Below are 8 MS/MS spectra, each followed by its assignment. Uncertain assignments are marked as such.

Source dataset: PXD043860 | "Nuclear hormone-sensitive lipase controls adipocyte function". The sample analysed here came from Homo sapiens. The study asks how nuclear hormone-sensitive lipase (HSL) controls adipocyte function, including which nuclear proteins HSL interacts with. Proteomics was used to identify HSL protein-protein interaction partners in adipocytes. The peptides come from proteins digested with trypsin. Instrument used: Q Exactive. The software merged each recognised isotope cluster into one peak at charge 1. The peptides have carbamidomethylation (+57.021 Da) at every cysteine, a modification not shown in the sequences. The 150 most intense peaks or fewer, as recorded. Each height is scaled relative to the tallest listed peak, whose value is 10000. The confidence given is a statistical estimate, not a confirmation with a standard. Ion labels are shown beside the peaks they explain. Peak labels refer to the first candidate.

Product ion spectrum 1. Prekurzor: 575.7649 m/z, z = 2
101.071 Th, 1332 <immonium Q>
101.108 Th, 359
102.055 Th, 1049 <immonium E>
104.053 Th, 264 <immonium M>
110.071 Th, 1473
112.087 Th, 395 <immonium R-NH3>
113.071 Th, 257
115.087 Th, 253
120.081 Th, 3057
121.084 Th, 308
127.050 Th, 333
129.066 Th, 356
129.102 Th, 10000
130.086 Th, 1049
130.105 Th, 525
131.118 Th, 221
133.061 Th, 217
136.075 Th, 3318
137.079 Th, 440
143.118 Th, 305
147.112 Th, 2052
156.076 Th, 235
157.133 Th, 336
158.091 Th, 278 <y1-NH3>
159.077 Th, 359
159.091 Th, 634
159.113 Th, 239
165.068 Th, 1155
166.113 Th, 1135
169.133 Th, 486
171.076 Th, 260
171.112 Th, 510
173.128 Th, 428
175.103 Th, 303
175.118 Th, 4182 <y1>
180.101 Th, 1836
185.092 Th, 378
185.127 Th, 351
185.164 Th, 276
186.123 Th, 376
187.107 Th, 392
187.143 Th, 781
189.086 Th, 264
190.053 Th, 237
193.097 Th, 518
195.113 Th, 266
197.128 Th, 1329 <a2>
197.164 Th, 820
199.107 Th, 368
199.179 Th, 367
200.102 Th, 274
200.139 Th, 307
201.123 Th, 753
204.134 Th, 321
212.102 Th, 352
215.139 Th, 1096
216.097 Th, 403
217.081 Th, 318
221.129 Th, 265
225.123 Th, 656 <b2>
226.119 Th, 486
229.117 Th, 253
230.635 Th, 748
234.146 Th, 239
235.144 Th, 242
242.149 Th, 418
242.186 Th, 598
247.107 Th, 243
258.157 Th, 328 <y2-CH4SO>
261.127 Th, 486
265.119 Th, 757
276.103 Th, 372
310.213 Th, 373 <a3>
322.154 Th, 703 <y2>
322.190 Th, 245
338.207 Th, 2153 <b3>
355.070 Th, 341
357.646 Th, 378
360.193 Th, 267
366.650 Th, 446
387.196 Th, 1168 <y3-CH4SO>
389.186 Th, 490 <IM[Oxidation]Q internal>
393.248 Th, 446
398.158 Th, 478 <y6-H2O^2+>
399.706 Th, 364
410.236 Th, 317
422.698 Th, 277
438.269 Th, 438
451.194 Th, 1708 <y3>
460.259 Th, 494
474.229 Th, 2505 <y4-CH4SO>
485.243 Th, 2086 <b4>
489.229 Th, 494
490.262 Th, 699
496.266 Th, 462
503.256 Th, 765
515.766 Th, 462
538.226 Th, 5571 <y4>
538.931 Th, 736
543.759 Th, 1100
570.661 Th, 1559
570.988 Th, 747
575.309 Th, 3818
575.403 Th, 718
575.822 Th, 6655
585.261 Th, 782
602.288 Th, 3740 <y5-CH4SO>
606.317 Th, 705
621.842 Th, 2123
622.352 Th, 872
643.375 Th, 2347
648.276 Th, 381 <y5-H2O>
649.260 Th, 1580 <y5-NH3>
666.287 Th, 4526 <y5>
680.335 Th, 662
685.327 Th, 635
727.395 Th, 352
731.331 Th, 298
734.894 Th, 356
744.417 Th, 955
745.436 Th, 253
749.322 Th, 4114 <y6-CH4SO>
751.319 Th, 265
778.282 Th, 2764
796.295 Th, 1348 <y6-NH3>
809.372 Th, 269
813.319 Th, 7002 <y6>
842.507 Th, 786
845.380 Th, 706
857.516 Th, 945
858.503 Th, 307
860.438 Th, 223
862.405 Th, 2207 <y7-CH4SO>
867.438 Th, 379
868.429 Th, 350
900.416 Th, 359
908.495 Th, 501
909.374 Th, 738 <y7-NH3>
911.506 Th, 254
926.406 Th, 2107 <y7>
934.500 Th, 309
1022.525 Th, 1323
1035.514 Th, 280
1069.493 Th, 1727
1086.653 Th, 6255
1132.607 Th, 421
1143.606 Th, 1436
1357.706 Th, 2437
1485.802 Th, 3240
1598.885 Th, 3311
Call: [Gln->pyro-Glu]-QLIM[Oxidation]QSEM[Oxidation]R
Confidence: confident, 99%
Formula: C46H79N13O17S2
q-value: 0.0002
Source protein: Plasminogen receptor (KT) (PLGRKT, Q9HBL7)
Precursor neutral mass: 1149.515 Da

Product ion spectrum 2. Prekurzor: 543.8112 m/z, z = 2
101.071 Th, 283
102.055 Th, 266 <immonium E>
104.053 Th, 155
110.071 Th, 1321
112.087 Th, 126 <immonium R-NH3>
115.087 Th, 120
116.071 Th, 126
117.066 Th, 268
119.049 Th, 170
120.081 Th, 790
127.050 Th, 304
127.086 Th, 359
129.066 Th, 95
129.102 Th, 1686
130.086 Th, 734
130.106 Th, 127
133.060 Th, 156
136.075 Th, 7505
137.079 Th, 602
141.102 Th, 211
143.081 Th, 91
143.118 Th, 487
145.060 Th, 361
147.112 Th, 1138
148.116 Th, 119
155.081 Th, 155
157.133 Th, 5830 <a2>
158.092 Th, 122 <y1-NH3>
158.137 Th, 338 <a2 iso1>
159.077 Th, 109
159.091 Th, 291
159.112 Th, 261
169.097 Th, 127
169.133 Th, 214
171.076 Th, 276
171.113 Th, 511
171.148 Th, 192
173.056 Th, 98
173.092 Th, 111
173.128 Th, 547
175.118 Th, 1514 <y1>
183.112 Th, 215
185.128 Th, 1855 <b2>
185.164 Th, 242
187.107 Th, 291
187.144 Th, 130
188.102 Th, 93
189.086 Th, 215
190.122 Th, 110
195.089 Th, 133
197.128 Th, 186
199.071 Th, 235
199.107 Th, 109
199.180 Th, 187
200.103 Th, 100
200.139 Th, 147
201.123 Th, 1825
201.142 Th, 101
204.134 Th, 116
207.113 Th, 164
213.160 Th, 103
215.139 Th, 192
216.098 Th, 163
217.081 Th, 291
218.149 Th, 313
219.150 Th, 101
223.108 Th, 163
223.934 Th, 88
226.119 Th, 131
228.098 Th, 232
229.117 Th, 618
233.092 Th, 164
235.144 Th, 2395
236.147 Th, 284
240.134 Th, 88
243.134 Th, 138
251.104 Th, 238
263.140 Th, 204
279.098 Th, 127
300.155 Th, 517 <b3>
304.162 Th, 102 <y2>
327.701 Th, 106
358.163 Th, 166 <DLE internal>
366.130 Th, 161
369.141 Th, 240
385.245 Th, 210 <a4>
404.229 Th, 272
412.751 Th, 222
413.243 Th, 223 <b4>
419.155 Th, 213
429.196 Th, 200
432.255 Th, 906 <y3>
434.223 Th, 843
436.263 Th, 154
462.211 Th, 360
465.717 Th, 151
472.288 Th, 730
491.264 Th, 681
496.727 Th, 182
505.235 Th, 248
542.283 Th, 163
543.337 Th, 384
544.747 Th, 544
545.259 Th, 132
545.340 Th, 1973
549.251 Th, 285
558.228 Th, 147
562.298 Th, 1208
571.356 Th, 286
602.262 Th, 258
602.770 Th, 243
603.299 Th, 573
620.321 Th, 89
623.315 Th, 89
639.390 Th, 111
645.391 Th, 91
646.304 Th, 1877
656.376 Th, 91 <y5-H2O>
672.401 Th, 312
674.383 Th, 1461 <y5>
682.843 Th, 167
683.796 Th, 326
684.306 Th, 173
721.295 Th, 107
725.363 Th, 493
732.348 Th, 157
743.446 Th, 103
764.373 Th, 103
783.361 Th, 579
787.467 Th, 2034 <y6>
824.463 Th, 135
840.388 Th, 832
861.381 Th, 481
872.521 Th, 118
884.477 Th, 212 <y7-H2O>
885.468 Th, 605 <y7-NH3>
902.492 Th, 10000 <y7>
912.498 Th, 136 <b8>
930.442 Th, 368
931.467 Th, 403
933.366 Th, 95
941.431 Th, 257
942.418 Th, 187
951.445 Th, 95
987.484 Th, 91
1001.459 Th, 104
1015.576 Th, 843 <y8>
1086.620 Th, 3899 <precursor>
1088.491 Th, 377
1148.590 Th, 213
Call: AIDLEIKER
Confidence: confident, 99%
Formula: C47H83N13O16
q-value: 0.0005
Source protein: Nexilin (NEXN, Q0ZGT2)
Precursor neutral mass: 1085.608 Da

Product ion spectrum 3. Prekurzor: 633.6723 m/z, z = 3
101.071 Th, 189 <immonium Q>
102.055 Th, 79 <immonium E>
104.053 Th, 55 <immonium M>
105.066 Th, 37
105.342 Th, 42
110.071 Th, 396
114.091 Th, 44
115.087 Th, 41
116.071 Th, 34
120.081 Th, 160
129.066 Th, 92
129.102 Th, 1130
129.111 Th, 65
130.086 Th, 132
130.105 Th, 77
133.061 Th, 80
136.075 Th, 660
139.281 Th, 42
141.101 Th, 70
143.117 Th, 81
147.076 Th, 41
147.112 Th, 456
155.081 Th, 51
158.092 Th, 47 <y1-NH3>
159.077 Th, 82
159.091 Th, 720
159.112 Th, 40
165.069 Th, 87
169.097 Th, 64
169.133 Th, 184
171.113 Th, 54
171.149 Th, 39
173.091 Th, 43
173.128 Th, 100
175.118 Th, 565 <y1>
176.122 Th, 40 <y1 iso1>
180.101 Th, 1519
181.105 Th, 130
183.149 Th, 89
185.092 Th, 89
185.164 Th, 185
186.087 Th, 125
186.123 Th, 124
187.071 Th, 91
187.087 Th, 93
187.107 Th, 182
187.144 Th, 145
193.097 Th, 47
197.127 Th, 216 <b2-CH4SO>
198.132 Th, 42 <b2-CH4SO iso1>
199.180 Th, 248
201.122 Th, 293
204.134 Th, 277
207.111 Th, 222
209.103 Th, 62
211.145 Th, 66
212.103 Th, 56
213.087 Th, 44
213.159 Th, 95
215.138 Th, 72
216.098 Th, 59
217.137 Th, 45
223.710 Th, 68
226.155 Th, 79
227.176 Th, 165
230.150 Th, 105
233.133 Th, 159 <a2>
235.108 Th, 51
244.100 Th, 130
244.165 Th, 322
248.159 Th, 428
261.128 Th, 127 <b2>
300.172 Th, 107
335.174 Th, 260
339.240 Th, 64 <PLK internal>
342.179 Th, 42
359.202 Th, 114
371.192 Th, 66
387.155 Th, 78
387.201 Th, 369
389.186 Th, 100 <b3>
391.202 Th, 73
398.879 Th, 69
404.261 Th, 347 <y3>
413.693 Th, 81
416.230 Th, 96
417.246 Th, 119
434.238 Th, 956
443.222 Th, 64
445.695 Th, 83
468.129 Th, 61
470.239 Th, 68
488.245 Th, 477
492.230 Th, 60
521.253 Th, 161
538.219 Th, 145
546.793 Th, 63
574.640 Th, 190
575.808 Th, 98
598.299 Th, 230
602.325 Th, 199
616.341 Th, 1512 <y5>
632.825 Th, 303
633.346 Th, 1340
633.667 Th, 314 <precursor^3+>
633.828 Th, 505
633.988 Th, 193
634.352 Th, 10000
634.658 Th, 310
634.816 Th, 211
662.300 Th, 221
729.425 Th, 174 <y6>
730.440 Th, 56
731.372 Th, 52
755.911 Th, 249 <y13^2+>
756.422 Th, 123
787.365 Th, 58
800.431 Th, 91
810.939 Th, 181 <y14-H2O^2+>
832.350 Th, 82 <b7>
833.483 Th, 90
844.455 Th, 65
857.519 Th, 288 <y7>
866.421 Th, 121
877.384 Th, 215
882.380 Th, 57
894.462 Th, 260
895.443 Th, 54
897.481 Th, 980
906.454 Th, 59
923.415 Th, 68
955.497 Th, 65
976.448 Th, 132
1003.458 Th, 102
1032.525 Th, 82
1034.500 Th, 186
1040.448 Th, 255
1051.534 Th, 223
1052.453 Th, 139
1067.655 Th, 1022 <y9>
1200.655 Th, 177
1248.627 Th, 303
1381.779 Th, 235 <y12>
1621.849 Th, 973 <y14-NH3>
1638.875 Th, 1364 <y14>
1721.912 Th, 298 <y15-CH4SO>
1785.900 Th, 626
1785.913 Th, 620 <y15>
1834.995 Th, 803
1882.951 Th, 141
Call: IM[Oxidation]QEEGQPLKLPDTKR
Confidence: confident, 99%
Formula: C81H139N23O27S
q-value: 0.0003
Source protein: PAT complex subunit CCDC47 (CCDC47, Q96A33)
Precursor neutral mass: 1897.995 Da

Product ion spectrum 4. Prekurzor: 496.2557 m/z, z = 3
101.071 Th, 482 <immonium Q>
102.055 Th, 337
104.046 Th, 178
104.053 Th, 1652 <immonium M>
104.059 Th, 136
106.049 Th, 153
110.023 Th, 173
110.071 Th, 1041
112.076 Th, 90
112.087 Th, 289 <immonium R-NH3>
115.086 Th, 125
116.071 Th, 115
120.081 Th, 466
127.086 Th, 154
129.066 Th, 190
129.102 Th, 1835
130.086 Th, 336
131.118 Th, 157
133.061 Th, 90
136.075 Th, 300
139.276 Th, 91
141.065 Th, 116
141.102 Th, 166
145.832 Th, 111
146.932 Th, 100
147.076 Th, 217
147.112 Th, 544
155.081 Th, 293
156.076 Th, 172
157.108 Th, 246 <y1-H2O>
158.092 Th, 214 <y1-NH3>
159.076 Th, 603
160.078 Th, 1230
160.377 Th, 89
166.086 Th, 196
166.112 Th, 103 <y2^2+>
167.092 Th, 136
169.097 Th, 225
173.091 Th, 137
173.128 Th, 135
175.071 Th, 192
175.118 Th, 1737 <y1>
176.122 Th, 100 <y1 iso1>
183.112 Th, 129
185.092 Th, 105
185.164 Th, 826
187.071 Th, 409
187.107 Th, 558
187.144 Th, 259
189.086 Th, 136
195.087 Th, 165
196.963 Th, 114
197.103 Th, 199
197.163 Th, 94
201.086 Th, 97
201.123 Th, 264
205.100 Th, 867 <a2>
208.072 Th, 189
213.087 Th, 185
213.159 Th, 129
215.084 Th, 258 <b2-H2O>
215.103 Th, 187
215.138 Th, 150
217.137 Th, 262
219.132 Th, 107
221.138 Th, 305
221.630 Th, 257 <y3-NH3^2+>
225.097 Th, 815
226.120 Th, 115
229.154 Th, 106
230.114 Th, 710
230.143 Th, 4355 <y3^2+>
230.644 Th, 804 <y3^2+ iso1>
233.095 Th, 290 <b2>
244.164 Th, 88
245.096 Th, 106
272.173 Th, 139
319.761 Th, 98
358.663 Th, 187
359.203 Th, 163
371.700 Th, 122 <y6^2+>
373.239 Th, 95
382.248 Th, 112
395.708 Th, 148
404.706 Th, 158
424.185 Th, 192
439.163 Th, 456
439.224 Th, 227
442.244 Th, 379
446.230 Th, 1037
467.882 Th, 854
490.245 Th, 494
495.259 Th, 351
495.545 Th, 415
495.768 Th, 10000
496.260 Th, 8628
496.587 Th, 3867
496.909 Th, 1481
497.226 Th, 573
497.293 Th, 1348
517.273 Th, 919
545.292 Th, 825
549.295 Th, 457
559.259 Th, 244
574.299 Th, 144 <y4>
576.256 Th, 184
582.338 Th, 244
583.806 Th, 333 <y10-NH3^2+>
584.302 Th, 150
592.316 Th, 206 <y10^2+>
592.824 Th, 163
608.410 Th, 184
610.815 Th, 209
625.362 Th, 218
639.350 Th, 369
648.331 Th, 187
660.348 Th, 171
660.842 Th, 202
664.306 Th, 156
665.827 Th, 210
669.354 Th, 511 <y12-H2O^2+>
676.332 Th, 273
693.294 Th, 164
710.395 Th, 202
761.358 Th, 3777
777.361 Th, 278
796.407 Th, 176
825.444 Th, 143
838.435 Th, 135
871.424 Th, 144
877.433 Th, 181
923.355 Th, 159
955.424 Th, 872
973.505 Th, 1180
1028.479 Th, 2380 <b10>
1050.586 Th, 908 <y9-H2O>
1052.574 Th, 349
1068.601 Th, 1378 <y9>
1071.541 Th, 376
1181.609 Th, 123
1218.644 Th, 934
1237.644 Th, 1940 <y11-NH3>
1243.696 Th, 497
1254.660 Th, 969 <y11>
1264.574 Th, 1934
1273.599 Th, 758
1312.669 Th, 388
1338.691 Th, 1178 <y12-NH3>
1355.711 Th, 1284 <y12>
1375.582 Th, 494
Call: MTADGRLPADQRR
Confidence: confident, 99%
Formula: C59H103N23O20S
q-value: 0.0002
Source protein: Mitochondrial 2-oxoglutarate/malate carrier protein (SLC25A11, Q02978)
Precursor neutral mass: 1485.745 Da

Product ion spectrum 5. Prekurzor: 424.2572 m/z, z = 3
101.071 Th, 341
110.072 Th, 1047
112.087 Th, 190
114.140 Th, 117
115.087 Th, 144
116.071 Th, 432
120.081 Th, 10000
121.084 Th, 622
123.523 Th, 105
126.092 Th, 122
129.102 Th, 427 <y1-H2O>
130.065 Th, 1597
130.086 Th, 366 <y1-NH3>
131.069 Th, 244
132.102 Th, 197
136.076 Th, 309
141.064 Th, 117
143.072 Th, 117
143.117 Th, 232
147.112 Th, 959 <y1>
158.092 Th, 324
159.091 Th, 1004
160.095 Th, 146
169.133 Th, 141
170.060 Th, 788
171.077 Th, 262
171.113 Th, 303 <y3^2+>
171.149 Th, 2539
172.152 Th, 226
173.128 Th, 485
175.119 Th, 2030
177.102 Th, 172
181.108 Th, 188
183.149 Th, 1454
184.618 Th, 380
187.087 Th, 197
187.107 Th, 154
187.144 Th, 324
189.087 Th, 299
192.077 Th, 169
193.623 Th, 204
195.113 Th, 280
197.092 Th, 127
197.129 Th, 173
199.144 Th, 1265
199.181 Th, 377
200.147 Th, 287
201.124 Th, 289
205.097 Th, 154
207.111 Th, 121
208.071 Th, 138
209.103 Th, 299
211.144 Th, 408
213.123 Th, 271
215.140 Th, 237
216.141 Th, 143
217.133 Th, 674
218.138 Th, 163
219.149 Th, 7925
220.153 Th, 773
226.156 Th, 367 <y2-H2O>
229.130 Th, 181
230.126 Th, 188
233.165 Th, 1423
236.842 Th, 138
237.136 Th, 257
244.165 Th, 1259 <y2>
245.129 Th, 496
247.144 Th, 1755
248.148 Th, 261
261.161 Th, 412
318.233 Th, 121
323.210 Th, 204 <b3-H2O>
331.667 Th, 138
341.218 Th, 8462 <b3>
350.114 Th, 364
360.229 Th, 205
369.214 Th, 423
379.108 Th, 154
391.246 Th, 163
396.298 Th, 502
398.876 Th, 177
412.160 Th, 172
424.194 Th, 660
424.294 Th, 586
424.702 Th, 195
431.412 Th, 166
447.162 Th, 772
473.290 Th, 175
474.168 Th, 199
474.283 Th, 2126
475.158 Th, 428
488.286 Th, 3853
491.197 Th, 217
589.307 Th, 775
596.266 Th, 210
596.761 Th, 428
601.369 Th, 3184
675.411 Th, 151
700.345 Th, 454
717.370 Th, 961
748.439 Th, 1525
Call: NILM[Oxidation]SKVKPPK
Confidence: likely, 80%
Close rivals: another sequence or form [unlikely, 20%]
Precursor neutral mass: 1269.750 Da

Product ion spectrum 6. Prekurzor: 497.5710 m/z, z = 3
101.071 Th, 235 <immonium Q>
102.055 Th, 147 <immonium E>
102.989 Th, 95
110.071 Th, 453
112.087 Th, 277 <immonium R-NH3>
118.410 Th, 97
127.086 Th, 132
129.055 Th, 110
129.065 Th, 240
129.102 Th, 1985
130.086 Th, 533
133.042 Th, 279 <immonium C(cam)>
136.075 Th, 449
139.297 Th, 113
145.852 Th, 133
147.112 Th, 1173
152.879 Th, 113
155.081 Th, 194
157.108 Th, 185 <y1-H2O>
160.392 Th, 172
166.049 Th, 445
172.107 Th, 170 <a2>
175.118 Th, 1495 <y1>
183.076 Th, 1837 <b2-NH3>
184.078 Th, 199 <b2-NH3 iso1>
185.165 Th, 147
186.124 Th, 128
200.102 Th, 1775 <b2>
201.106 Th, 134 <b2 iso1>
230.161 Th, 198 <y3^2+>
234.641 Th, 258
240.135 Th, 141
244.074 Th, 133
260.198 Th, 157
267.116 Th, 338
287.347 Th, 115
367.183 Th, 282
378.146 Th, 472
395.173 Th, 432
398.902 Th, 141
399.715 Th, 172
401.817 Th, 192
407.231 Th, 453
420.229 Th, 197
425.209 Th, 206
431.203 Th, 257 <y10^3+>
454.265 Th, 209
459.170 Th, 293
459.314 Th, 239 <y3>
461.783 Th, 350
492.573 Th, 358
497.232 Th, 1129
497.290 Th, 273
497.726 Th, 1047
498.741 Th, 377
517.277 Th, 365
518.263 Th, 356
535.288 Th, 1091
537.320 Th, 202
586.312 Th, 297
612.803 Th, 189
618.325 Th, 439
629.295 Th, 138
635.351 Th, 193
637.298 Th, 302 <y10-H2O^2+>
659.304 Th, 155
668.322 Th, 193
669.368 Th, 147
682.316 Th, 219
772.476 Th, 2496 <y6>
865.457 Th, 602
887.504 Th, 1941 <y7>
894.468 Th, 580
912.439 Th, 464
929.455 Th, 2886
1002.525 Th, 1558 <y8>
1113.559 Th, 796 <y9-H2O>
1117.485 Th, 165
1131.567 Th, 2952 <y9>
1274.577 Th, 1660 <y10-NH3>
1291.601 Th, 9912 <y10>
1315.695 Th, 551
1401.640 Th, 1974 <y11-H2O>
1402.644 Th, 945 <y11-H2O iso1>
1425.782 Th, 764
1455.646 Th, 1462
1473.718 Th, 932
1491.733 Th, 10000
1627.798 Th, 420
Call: AQCEDDLAEKRR
Confidence: confident, 99%
Formula: C58H99N21O23S
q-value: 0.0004
Source protein: Aspartyl/asparaginyl beta-hydroxylase (ASPH, Q12797)
Precursor neutral mass: 1489.691 Da

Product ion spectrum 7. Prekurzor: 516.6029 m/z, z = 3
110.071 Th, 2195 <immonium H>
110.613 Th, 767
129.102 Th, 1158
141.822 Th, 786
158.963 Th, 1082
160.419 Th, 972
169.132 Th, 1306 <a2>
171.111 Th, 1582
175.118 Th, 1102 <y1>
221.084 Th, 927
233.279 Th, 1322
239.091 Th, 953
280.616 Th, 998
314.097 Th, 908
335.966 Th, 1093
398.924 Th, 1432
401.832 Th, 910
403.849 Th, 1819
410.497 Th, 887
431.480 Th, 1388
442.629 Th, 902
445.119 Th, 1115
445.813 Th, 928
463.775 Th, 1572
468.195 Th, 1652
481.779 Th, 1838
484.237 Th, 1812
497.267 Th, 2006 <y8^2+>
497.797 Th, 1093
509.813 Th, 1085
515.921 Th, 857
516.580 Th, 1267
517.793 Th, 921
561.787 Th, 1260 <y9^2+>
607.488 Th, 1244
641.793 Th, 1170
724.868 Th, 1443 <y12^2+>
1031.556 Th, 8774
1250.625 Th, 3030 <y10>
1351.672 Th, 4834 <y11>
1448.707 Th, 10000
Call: VPTQEPTHREPTR
Confidence: confident, 99%
Formula: C65H106N22O22
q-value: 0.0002
Source protein: KN motif and ankyrin repeat domain-containing protein 2 (KANK2, Q63ZY3)
Precursor neutral mass: 1546.787 Da

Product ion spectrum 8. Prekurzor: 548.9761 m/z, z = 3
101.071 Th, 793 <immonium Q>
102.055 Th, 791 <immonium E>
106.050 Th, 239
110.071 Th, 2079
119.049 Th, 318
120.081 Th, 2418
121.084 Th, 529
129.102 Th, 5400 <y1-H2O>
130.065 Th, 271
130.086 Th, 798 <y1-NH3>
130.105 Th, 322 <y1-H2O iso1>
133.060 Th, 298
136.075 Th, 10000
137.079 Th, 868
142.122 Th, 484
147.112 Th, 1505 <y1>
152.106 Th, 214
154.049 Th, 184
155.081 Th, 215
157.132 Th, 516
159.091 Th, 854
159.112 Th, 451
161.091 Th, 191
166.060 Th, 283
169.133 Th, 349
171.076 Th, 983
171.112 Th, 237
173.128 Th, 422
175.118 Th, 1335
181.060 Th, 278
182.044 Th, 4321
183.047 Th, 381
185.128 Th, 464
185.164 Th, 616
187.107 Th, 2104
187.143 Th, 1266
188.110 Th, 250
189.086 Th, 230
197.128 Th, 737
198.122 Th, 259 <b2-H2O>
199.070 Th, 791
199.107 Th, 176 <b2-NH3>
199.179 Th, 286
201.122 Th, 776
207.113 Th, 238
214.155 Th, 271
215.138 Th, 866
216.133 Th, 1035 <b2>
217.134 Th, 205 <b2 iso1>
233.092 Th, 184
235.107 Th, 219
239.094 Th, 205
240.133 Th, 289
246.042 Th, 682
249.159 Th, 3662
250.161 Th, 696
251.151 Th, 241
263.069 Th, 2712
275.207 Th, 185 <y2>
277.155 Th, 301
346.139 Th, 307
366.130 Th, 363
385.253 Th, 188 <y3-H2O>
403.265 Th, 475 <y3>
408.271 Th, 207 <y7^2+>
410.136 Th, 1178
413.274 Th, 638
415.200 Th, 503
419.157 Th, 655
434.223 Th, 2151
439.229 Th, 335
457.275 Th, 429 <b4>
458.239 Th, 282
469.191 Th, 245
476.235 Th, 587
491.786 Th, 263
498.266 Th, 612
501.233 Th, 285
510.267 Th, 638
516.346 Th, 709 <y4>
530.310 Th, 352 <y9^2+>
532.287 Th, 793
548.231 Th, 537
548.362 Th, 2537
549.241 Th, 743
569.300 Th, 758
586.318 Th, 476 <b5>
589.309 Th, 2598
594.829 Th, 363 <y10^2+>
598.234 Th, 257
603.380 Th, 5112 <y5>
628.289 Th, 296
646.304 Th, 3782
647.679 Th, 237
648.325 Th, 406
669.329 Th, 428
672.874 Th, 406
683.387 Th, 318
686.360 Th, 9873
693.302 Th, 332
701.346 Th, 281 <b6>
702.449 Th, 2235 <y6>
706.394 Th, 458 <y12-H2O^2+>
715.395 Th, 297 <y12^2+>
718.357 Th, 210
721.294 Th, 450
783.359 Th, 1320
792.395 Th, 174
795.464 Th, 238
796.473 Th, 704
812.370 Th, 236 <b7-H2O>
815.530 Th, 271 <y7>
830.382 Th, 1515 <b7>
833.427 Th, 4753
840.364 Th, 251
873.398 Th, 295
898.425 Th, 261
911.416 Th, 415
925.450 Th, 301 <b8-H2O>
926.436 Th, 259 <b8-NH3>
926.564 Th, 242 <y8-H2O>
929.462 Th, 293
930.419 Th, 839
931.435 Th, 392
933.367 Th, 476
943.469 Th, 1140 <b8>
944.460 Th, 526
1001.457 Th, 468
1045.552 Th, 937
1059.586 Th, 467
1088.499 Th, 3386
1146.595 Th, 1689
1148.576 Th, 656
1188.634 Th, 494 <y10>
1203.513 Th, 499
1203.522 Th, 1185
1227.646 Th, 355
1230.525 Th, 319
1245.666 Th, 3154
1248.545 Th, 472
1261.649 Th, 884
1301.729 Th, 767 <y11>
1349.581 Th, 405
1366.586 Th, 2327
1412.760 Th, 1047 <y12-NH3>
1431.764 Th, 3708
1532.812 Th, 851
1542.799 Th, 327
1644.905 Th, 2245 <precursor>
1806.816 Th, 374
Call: SKQLEDELVSLQKK
Confidence: confident, 99%
Formula: C71H125N19O25
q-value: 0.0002
Source protein: Tropomyosin alpha-1 chain (TPM1, P09493)
Precursor neutral mass: 1643.906 Da